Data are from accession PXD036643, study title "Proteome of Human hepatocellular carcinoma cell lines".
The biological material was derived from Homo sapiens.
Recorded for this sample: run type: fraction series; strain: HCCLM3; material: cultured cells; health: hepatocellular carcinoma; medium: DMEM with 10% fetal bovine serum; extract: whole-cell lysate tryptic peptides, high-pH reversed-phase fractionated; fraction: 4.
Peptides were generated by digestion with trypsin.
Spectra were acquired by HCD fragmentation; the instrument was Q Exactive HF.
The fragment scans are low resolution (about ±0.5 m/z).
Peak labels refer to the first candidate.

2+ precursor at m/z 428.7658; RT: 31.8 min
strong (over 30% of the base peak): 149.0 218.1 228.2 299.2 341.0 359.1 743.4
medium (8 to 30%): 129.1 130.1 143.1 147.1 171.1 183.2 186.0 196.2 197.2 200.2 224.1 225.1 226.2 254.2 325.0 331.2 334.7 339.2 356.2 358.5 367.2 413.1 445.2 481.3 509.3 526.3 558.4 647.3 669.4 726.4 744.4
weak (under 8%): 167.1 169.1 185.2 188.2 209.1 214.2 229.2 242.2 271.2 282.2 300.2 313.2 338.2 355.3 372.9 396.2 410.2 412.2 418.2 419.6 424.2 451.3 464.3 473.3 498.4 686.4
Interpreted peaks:
y1-H2O: 129.1
a2: 143.1
y1: 147.1
b2: 171.1
y2-H2O: 200.2
y2: 218.1
a3: 271.2
b3-NH3: 282.2
b3: 299.2
y3-H2O: 313.2
y3: 331.2
b4: 412.2
y4: 445.2
b5-NH3: 509.3
b5: 526.3
y5: 558.4
y6-NH3: 669.4
y6: 686.4
y7-NH3: 726.4
y7: 743.4
y7 isotope: 744.4
Candidate peptides: {"LGQINIAK": "99%"}
Modified residues: none
Chemical formula: C38H69N11O11
Theoretical neutral mass: 855.5178 Da
Precursor mass error: -0.9 ppm
Backbone bonds with an ion: 7 of 7
Taxon: Homo sapiens
Precursor neutral mass: 855.517 Da
Cleavage: one end was not made by the enzyme